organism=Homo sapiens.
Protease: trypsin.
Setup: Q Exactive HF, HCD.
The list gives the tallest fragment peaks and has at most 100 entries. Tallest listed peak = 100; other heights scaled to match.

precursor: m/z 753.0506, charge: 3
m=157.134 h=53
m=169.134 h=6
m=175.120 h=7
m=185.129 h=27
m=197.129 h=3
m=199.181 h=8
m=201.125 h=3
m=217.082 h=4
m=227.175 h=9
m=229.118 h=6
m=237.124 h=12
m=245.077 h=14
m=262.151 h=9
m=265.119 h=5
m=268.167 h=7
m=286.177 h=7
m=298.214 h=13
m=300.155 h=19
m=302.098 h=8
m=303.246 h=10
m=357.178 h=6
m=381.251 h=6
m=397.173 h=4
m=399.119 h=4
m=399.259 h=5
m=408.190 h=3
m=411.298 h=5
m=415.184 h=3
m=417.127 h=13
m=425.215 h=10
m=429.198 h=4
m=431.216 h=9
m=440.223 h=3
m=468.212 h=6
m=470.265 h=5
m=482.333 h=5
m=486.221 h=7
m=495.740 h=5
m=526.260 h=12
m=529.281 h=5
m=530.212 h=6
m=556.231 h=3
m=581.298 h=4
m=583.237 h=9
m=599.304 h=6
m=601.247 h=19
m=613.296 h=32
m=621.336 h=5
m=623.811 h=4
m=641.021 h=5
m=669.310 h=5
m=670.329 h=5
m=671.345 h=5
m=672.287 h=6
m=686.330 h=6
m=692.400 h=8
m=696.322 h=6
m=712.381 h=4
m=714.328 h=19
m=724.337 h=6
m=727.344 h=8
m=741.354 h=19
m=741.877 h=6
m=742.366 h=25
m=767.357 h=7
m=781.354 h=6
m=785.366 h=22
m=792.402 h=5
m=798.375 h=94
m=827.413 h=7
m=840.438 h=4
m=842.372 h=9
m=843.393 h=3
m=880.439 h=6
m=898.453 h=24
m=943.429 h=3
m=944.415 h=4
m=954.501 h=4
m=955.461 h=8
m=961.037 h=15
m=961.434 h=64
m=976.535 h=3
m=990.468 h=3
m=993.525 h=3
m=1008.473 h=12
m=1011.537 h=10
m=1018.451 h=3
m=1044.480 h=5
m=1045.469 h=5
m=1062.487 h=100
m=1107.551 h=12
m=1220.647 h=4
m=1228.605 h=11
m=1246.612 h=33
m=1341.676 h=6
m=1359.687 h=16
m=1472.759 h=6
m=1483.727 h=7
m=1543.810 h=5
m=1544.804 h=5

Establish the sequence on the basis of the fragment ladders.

A neutral mass of 2256.130 Da follows from the precursor at m/z 753.0506 with charge 3+.

From a start of water plus a proton (19.018), the y ions read from the C-terminal end:
y1 175.120: +156.102 = R
y2 262.151: +87.031 = S
y3 425.215: +163.064 = Y
y4 526.260: +101.045 = T
y5 613.296: +87.036 = S
y6 741.354: +128.058 = Q
y7 798.375: +57.021 = G
y8 961.434: +163.059 = Y
y9 1062.487: +101.053 = T
y ion 1246.612: +184.125 = maybe A + L/I; order not shown
y ion 1359.687: +113.075 = L/I
y ion 1543.810: +184.123 = maybe A + L/I; order not shown
From: last y ion; to: whole peptide (MH+); difference: 713.33 = a gap of unknown composition

b ladder from the N-terminus, baseline proton = 1.007:
b2 185.129: +184.122 = maybe A + L/I; order not shown
b3 300.155: +115.026 = D
b4 429.198: +129.043 = E
b5 486.221: +57.023 = G
b6 601.247: +115.026 = D
b7 714.328: +113.081 = L/I
b8 785.366: +71.038 = A
b9 898.453: +113.087 = L/I
b10 1011.537: +113.084 = L/I

These singly charged ions give only part of the sequence: <gap 184.122>DEGDLALL<gap 184.125>TYGQSTYSR. Any L could be I.

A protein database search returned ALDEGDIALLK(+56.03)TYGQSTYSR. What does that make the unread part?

184.122 = AL (calculated 184.121)
184.125 = K(+56.03) (calculated 184.121)
Total: 2256.127 Da calculated, 2256.130 Da from the precursor.

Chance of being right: 90%
Marked peaks:
y1+ 175.120
y2+ 262.151
y3+ 425.215
y4+ 526.260
y5+ 613.296
y6+ 741.354
y7+ 798.375
y8+ 961.434
y9+ 1062.487
y10+ 1246.612
y10++ 623.811
y11+ 1359.687
y13+ 1543.810
b2+ 185.129
b3+ 300.155
b4+ 429.198
b5+ 486.221
b6+ 601.247
b7+ 714.328
b8+ 785.366
b9+ 898.453
b10+ 1011.537
y3-NH3+ 408.190
y7-NH3+ 781.354
y8-H2O+ 943.429
y8-NH3+ 944.415
y9-H2O+ 1044.480
y9-NH3+ 1045.469
y10-H2O+ 1228.605
y11-H2O+ 1341.676
y11-H2O++ 671.345
b5-H2O+ 468.212
b6-H2O+ 583.237
b7-H2O+ 696.322
b8-H2O+ 767.357
b9-H2O+ 880.439
b10-H2O+ 993.525
a2+ 157.134
internal LL-CO 199.181
internal LD-CO 201.125
internal DE-CO 217.082
internal LL 227.175
internal LD 229.118
internal TY-CO 237.124
internal DE 245.077
internal TY 265.119
internal K(+56.03)T-H2O 268.167
internal K(+56.03)T 286.177
internal LK(+56.03) 298.214
internal DEG 302.098
internal GDIA 357.178
internal LK(+56.03)T-H2O 381.251
internal LK(+56.03)T 399.259
internal LLK(+56.03) 411.298
internal LDEG 415.184
internal DEGD 417.127
internal ALLK(+56.03) 482.333
y13+ M+1 1544.804